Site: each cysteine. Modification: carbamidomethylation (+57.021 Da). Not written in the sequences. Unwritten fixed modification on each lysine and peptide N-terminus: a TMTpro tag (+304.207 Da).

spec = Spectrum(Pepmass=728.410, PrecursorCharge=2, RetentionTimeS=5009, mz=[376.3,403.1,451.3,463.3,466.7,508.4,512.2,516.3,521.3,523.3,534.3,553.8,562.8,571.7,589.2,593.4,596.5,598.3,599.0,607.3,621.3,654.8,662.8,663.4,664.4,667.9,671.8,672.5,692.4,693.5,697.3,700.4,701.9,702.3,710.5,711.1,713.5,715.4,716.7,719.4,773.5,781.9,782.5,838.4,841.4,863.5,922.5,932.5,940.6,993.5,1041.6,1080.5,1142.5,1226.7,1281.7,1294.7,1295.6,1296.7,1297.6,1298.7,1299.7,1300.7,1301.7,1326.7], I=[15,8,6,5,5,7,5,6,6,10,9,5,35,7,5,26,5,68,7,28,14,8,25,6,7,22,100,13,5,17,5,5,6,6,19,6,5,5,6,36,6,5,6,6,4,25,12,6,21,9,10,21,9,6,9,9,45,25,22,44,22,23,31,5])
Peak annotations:
  593.4 y5
  922.5 y8 +SIE
  993.5 y9 +A
  1080.5 y10 +S
  376.3 b1 +A
  463.3 b2 +S
  534.3 b3 +A
  621.3 b4 +S
  863.5 b6 +IE
  1281.7 b10
  516.3 b3-18
  932.5 b7-18
  719.4 prec-18^2
Potential peptides:
  ASASIESLFAR (99%)
Modifications: only the fixed ones | Chemical formula: C58[13C]7H107N15[15N]2O20 | Monoisotopic mass: 1454.8054 Da | Bond coverage: 6 of 10 | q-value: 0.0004 | Protein match: Polysaccharide chain length determinant N-terminal domain-containing protein (KY5_0163c, A0A291Q0G5) | Location: 190-200 | Observed mass: 1454.805 Da

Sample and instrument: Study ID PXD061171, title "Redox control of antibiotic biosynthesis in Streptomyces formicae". Organism: Streptomyces formicae. Proteins were digested with trypsin. Fragmentation: CID; instrument: Orbitrap Eclipse. Fragments were measured at unit resolution, so match them within 0.5 m/z.